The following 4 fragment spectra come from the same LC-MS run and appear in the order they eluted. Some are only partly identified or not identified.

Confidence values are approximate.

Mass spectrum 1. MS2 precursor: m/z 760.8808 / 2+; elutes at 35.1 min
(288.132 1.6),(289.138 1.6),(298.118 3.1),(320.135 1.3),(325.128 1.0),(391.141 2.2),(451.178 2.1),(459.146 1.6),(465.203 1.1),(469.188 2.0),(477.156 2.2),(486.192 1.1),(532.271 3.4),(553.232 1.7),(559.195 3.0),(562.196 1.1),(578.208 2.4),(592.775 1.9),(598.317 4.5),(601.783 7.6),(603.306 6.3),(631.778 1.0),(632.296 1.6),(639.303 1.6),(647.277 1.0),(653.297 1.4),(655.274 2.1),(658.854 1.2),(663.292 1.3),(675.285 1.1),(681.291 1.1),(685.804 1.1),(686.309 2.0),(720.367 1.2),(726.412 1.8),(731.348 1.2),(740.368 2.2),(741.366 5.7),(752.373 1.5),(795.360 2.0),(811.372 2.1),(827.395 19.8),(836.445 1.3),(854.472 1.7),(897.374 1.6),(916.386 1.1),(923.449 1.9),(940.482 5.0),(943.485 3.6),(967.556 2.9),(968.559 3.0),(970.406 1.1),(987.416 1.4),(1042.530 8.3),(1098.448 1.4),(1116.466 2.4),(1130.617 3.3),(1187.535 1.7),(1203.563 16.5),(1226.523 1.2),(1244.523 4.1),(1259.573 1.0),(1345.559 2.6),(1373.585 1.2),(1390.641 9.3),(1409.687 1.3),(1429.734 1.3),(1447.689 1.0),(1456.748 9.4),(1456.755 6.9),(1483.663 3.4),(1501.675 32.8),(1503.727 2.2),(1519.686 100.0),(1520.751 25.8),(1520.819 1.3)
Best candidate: M[Oxidation]GWYLQKPGEAPK 90%
Explained peaks: 1520.751 is precursor+; 598.317 is y6+; 1130.617 is y10+; 968.559 is y9+ 13C; 967.556 is y9+; 391.141 is b3+; 795.360 is b6+; 923.449 is b7+; 726.412 is y7+; 854.472 is y8+; 639.303 is b11++; 752.373 is precursor-NH3++; 731.348 is b6-CH4SO+; 658.854 is y11++; 1259.573 is b11-H2O+

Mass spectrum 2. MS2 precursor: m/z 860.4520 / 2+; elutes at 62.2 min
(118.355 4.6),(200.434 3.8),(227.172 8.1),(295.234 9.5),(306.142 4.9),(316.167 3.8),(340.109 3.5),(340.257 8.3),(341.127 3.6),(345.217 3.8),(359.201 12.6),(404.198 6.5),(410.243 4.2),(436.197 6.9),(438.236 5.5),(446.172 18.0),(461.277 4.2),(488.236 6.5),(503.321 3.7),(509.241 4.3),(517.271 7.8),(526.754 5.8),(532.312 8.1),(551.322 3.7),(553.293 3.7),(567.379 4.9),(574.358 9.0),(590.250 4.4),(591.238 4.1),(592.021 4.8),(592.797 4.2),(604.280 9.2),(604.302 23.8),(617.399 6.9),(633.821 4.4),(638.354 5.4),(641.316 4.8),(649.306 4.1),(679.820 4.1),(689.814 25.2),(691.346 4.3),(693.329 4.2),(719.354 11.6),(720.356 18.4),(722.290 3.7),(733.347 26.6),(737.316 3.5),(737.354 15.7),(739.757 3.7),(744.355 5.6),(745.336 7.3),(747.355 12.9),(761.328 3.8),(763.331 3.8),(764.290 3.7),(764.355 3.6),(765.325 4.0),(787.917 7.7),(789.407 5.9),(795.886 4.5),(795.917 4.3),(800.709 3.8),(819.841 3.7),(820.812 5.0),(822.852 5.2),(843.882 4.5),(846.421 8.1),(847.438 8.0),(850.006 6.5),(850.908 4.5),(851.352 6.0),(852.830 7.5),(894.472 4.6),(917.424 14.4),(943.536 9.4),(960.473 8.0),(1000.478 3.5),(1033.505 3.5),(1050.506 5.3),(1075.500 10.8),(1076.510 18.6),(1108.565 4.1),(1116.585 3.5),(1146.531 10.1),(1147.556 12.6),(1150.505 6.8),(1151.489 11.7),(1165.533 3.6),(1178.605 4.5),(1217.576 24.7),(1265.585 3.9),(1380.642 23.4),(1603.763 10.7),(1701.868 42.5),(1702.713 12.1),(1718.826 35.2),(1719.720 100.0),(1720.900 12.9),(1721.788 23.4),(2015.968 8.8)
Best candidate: LLIYAADNLESGTPSR 99%
Explained peaks: 733.347 is y7+; 1217.576 is y12+; 604.302 is y6+; 1380.642 is y13+; 747.355 is y14++; 359.201 is y3+; 1075.500 is y10+; 1146.531 is y11+; 574.358 is b5+; 340.257 is b3+; 227.172 is b2+; 846.421 is y8+; 960.473 is y9+; 517.271 is y5+; 306.142 is internal YAA; 461.277 is internal LIYA; 503.321 is b4+; 1116.585 is b10+

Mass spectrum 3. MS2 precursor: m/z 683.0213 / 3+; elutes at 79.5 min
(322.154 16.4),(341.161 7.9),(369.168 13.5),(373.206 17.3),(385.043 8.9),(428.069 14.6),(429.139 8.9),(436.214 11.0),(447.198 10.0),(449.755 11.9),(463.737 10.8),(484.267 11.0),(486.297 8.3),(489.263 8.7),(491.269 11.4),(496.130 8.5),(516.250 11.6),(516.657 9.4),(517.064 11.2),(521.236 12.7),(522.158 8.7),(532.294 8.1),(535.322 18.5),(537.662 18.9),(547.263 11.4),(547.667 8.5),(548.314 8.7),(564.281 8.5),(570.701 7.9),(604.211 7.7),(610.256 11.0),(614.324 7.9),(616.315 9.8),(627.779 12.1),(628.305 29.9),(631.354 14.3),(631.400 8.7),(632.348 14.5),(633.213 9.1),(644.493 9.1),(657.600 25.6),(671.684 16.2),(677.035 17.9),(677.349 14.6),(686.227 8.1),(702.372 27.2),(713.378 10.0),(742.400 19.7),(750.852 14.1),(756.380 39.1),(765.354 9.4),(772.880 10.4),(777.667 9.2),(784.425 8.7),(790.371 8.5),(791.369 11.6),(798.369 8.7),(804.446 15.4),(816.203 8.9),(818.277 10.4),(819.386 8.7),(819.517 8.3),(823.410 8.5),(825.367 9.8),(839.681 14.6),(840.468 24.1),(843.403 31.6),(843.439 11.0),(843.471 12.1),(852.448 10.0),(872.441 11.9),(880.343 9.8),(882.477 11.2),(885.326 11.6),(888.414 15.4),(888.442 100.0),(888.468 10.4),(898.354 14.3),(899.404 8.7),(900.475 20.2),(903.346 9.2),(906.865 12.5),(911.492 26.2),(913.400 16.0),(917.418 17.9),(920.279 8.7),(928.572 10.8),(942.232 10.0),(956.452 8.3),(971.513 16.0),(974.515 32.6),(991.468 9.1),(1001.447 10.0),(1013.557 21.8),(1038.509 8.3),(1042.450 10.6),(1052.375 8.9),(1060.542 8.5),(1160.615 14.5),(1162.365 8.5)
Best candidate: KPTGPM[Oxidation]LVATFWSELPEK 90%
Explained peaks: 888.442 is y7+; 628.305 is b6+; 702.372 is y6+; 911.492 is b9+; 840.468 is b8+; 373.206 is y3+; 677.349 is precursor-NH3+++; 436.214 is y7-NH3++; 772.880 is b14-NH3++; 823.410 is y14-H2O++; 486.297 is y4+

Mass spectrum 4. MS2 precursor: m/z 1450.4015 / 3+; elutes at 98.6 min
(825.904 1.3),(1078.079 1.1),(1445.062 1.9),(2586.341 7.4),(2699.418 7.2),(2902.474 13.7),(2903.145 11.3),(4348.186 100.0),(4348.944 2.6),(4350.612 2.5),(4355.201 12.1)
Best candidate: ISDDKVQILELPYNGDDITMVLILPTEGTTLSEVVENM[Oxidation]K 60% / something unlisted 40%
Explained peaks: 2586.341 is b23+; 2699.418 is b24+; 825.904 is y15++

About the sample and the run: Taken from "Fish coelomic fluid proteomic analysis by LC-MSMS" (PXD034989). Peptides were generated by digestion with trypsin. Instrument = timsTOF Pro.